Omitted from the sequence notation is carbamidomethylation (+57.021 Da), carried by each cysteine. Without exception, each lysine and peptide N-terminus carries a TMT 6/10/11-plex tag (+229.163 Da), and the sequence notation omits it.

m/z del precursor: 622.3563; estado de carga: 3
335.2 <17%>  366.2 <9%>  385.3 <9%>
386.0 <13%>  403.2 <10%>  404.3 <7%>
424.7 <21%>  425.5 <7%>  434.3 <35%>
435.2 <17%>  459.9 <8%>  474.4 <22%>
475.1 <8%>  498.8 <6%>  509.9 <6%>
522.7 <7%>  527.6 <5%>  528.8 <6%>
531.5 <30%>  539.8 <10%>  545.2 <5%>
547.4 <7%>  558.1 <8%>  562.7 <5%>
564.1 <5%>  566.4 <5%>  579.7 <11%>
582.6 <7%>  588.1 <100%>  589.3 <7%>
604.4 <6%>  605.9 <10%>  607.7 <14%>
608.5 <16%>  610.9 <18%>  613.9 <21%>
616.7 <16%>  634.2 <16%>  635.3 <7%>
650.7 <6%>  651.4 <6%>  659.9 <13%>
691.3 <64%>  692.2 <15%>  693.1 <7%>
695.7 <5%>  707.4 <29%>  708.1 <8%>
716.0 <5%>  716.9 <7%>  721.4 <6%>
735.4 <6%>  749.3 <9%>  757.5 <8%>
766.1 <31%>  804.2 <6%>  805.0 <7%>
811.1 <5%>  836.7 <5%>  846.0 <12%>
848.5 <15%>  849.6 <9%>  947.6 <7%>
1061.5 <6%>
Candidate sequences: {"GLYSVVVNLGSLVCR": "confident, 99%"}
Modifications: only the fixed ones
Error: +1.5 ppm
Explained intensity: 57%
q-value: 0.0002
Species: Paratrimastix pyriformis
Measured neutral mass: 1864.047 Da
Stretches of unproven order: G1-S4
Fragment ions: b(9)²⁺ = 588.1, y(6) = 691.3, y(3) = 434.3, b(13)²⁺ = 766.1, b(8)²⁺ = 531.5, b(12)-H2O²⁺ = 707.4, b(7)²⁺ = 474.4, y(2) = 335.2, y(11)²⁺ = 608.5, y(5) = 634.2, b(6) = 848.5, y(6) isotope = 692.2, b(11)²⁺ = 659.9, b(14)²⁺ = 846.0, y(7)²⁺ = 403.2, b(6) isotope = 849.6, b(5) = 749.3, y(8)²⁺ = 459.9, y(5) isotope = 635.3, b(7) = 947.6, y(4) = 547.4, b(8) = 1061.5

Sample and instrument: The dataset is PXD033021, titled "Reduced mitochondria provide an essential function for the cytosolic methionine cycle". Species sampled: Paratrimastix pyriformis. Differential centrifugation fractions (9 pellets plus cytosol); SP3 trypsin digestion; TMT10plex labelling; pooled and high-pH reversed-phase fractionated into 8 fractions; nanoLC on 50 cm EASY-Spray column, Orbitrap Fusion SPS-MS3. Experimental condition: material: cells; tmt channels: differential centrifugation subcellular fractions (LOPIT). Digestion of the proteins employed trypsin. How were the spectra acquired? On Orbitrap Fusion, using CID. Expect fragment mass errors of up to 0.5 m/z.